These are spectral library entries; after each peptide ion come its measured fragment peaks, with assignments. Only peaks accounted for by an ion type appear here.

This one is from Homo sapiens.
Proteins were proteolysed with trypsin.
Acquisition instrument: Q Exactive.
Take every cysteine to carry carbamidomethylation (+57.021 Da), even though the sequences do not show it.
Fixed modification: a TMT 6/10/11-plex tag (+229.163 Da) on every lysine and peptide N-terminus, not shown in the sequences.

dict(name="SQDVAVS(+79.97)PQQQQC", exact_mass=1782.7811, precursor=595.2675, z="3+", mzs=[1123.592, 898.480, 829.461, 730.391, 702.396, 659.354, 631.362, 560.286, 445.260, 417.265, 417.154, 354.177, 317.201, 290.080, 289.206, 289.096, 257.124, 230.170, 226.118, 179.048, 133.043], intensities=[205, 397, 316, 4758, 612, 4108, 527, 9999, 932, 219, 196, 371, 798, 1338, 259, 1163, 619, 1438, 760, 3650, 1439], assignment=["b9-H3PO4", "b7-H3PO4", "b6", "b5", "a5", "b4", "a4", "b3", "b2", "a2", "y3-H2O", "PQQ internal", "b1", "y2-NH3", "a1", "y2-H2O", "QQ internal", "tag ion", "PQ internal", "y1", "immonium C(cam)"])
Reliability: 0.99

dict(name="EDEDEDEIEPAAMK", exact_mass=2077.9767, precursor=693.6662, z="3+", mzs=[1204.503, 1176.507, 1091.419, 1063.423, 962.377, 944.365, 875.487, 857.475, 847.351, 819.356, 746.442, 718.309, 649.390, 603.281, 578.353, 575.289, 507.316, 474.240, 376.275, 373.726, 359.213, 331.217, 245.077, 243.134, 240.134, 230.170, 227.066, 215.139, 169.097, 141.102], intensities=[570, 472, 6913, 1828, 9999, 545, 512, 571, 2080, 1141, 6469, 5761, 4467, 1774, 5429, 790, 4726, 2917, 8031, 670, 1326, 584, 2051, 418, 1477, 5659, 630, 590, 3235, 3676], assignment=["b8", "a8", "b7", "a7", "b6", "b6-H2O", "y6", "y6-H2O", "b5", "a5", "y5", "b4", "y4", "b3", "y3", "a3", "y2", "b2", "y1", "y5^2", "b1", "a1", "DE internal", "EI internal", "PAA internal", "tag ion", "DE-H2O internal", "EI-CO internal", "PA internal", "PA-CO internal"])
Reliability: 0.99

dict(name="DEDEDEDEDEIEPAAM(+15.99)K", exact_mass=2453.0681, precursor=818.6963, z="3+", mzs=[1450.513, 1321.470, 1206.440, 1077.401, 962.375, 934.379, 833.333, 827.478, 815.326, 762.435, 718.307, 698.437, 665.382, 601.386, 594.346, 589.265, 530.348, 523.310, 474.238, 459.311, 381.721, 376.274, 360.102, 349.722, 345.196, 342.092, 240.134, 230.169], intensities=[1725, 3316, 1434, 5163, 3131, 862, 7380, 1322, 730, 3121, 3267, 9999, 1548, 2487, 1825, 4626, 4641, 1427, 1203, 2859, 2675, 5673, 1681, 776, 1903, 1412, 1135, 7272], assignment=["b10", "b9", "b8", "b7", "b6", "a6", "b5", "y6-CH4SO", "b5-H2O", "y5", "b4", "y5-CH4SO", "y4", "y4-CH4SO", "y3", "b3", "y3-CH4SO", "y2", "b2", "y2-CH4SO", "y5^2", "y1", "DED internal", "y5-CH4SO^2", "b1", "DED-H2O internal", "PAA internal", "tag ion"])
Reliability: 0.99